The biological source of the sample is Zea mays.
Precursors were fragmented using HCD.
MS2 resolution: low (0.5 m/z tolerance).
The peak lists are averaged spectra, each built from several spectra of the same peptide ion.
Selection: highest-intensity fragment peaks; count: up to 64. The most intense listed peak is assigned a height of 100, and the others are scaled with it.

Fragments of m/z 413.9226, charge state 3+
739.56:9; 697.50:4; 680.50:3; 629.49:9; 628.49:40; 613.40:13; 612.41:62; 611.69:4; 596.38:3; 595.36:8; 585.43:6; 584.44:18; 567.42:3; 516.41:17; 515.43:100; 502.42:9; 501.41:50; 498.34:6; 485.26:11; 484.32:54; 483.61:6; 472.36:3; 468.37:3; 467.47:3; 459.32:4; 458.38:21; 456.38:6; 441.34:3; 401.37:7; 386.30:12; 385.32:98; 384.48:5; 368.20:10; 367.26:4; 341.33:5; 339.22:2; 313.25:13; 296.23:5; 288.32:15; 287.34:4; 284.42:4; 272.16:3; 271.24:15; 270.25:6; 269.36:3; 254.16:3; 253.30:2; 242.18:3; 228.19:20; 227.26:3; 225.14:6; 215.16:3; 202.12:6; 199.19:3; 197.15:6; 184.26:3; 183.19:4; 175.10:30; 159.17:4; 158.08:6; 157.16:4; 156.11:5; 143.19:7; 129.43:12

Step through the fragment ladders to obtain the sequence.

Precursor neutral mass is 1238.746 Da (m/z 413.9226, charge state 3+).

y series, reading in from the C-terminus, initial value water plus a proton (19.018):
y1 175.10: +156.08 = R
y2 288.32: +113.22 = L/I
y3 401.37: +113.05 = L/I
y4 458.38: +57.01 = G
y5 515.43: +57.05 = G
y6 628.49: +113.06 = L/I
From the final y ion to the full peptide (MH+): 611.26 = a gap (residues unknown)

The b series is read from the N-terminus and starts from a proton (1.007):
b? 385.32: +384.31 = a gap (residues unknown)
b? 484.32: +99.00 = V
b? 612.41: +128.09 = K/Q

Result: [gap 384.31]V(K/Q)LGGLLR, incomplete where a mass is shown. Leu and Ile weigh the same, so both are written L.

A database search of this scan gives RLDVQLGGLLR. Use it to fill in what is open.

RLD accounts for the 384.31 gap (calc. 384.212).
Calculated mass 1238.746 Da; observed 1238.746 Da.

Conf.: 0.99
Identified fragments:
175.10,y1
271.24,y2-NH3
288.32,y2
367.26,b3-H2O
368.20,b3-NH3
385.32,b3
386.30,b3 isotope
401.37,y3
441.34,y4-NH3
458.38,y4
459.32,y4 isotope
484.32,b4
485.26,b4 isotope
515.43,y5
516.41,y5 isotope
595.36,b5-NH3
596.38,b5-NH3 isotope
612.41,b5
613.40,b5 isotope
628.49,y6
629.49,y6 isotope
739.56,y7-NH3